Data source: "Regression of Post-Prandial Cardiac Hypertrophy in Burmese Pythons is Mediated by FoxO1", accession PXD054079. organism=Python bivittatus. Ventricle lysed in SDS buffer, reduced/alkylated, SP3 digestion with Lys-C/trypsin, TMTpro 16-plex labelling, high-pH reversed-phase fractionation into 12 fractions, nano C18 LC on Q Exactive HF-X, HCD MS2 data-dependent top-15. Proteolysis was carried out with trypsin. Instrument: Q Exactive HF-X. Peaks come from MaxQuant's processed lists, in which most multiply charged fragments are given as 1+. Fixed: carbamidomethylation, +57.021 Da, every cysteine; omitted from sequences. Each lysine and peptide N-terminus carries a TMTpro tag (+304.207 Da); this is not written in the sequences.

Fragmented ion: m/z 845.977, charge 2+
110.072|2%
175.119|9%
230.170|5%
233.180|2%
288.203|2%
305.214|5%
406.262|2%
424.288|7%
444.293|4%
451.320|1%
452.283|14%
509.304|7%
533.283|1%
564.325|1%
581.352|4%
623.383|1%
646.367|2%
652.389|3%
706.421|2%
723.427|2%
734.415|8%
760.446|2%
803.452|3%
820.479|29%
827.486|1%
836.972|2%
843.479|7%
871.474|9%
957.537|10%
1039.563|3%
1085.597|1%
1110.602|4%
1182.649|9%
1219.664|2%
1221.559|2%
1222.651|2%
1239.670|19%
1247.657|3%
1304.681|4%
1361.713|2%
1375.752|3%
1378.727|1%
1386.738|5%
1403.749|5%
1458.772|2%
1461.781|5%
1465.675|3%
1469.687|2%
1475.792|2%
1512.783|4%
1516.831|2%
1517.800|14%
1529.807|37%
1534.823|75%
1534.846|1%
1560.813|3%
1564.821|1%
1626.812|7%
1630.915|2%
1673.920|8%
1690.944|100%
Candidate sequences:
- FGPQHPAAHGVLR (secure, 99%)
Molecular formula: C71[13C]7H120N22[15N]2O18
Calculated mass: 1689.9388 Da
Intensity explained: 60%
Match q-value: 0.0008
Precursor neutral mass: 1689.939 Da
Cleavage: one end was not made by the enzyme
Residues the ladder does not order: none
Ions assigned:
110.072|2% = immonium H
175.119|9% = y1
230.170|5% = unknown
233.180|2% = unknown
288.203|2% = y2
305.214|5% = whole tag
406.262|2% = unknown
424.288|7% = a1
444.293|4% = y4
451.320|1% = unknown
452.283|14% = b1
509.304|7% = b2
533.283|1% = PAAHGV internal
564.325|1% = y5-NH3
581.352|4% = y5
623.383|1% = unknown
646.367|2% = unknown
652.389|3% = y6
706.421|2% = a4
723.427|2% = y7
734.415|8% = b4
760.446|2% = unknown
803.452|3% = y8-NH3
820.479|29% = y8
827.486|1% = unknown
836.972|2% = prec-H2O(2+)
843.479|7% = a5
871.474|9% = b5
957.537|10% = y9
1039.563|3% = b7
1085.597|1% = y10
1110.602|4% = b8
1182.649|9% = y11
1219.664|2% = a9
1221.559|2% = unknown
1222.651|2% = y12-NH3
1239.670|19% = y12
1247.657|3% = b9
1304.681|4% = b10
1361.713|2% = unknown
1375.752|3% = a11
1378.727|1% = unknown
1386.738|5% = unknown
1403.749|5% = b11
1458.772|2% = unknown
1461.781|5% = unknown
1465.675|3% = unknown
1469.687|2% = unknown
1475.792|2% = unknown
1512.783|4% = unknown
1516.831|2% = b12
1517.800|14% = unknown
1529.807|37% = unknown
1534.823|75% = unknown
1534.846|1% = unknown
1560.813|3% = unknown
1564.821|1% = unknown
1626.812|7% = unknown
1630.915|2% = unknown
1673.920|8% = unknown
1690.944|100% = prec